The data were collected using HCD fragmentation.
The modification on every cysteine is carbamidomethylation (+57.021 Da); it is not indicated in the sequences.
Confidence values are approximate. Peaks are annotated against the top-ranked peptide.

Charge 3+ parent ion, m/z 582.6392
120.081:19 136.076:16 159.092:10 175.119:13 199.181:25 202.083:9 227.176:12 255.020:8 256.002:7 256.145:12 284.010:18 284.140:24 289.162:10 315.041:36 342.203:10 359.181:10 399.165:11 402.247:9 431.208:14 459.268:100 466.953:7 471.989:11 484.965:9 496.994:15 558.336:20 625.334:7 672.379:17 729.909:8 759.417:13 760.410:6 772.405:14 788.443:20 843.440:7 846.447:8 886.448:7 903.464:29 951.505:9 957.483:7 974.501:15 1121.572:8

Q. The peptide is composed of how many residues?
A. The peptide has 16 residues.

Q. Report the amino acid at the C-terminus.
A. Arginine (R).

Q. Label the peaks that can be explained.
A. y(1) (175.12) | y(2) (289.16) | y(3) (402.25) | y(4) (459.27) | y(5) (558.34) | y(6) (672.38) | y(7) (759.42) | y(8) (846.45) | y(9) (903.46) | y(10) (974.50) | y(11) (1121.57) | b(2) (227.18) | b(3) (342.20) | b(5) (625.33) | b(6) (772.41) | b(7) (843.44) | y(9)-NH3 (886.45) | y(10)-NH3 (957.48) | a(2) (199.18) | internal SN (202.08) | internal PW-CO (256.15) | internal PW (284.14) | internal DPW (399.17) | internal PWF (431.21) | immonium F (120.08) | immonium W (159.09)

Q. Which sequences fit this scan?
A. {"ILDPWFAGSSNVGINR": "very strong, 99%"}

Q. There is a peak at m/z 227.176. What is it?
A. The peak at m/z 227.176 comes from b(2), that is, the first 2 residues (IL), charge 1+.